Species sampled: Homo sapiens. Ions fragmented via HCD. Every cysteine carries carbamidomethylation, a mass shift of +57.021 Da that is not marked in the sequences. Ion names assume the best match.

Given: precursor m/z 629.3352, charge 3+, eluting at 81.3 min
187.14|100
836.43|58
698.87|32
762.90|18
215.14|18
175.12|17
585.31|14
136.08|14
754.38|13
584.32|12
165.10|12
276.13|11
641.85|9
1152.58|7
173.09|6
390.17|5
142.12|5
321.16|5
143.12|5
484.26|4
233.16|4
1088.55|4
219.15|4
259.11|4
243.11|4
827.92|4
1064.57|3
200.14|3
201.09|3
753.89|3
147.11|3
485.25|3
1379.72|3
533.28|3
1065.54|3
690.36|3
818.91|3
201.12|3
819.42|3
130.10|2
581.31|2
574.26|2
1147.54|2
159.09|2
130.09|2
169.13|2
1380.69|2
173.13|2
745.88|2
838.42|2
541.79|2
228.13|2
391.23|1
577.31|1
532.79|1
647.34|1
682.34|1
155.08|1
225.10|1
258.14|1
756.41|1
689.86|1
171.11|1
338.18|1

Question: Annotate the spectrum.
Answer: y1 +R 175.12, y2 +Y 338.18, y3 +F 485.25, y4 +V 584.32, y8(2+) 541.79, y9(2+) +S 585.31, y10(2+) +I 641.85, y11(2+) +N 698.87, y12(2+) +Q 762.90, y13(2+) +F 836.43, b2 +TI 215.14, y2-17 321.16, y6-17 838.42, y8-18 1064.57, y8-17 1065.54, y8-18(2+) 532.79, y8-17(2+) 533.28, y9-17 1152.58, y11-17 1379.72, y11-18(2+) 689.86, y11-17(2+) 690.36, y12-18(2+) 753.89, y12-17(2+) 754.38, y13-17(2+) 827.92, a2 187.14, int. IS-28 173.13, int. NI-28 200.14, int. IS 201.12, int. NI 228.13, int. QN 243.11, int. FQ 276.13, int. FQN 390.17, Imm-Y 136.08

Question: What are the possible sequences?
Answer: TIFQNISNLRDVFYR
Probability: 99%

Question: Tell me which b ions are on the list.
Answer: b2.

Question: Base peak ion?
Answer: Identity of m/z 187.14: a2 - the first 2 residues (TI), charge 1+, minus CO.

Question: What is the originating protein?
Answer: Bridging integrator 2 (BIN2, Q9UBW5), residues 208 to 222.